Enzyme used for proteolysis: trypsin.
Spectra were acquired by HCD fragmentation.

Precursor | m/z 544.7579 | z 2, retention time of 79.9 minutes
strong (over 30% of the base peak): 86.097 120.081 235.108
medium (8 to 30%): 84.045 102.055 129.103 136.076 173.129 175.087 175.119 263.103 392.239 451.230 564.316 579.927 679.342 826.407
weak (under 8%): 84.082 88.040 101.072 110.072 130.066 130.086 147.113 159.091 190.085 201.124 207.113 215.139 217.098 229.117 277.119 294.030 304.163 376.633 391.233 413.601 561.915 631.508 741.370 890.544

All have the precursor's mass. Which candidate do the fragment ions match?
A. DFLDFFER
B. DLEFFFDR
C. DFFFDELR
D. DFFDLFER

The answer is D, DFFDLFER. Number of matched b and y ions: 5 for A, 2 for B, 4 for C and 7 for D.

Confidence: 0.99
Annotated peaks: 175.12 y(1), 304.16 y(2), 451.23 y(3), 564.32 y(4), 679.34 y(5), 826.41 y(6), 263.10 b(2), 88.04 a(1), 235.11 a(2), 201.12 DL-CO internal, 229.12 DL internal, 277.12 FE internal, 84.05 Imm-E-H2O, 86.10 Imm-L/I, 102.06 Imm-E, 120.08 Imm-F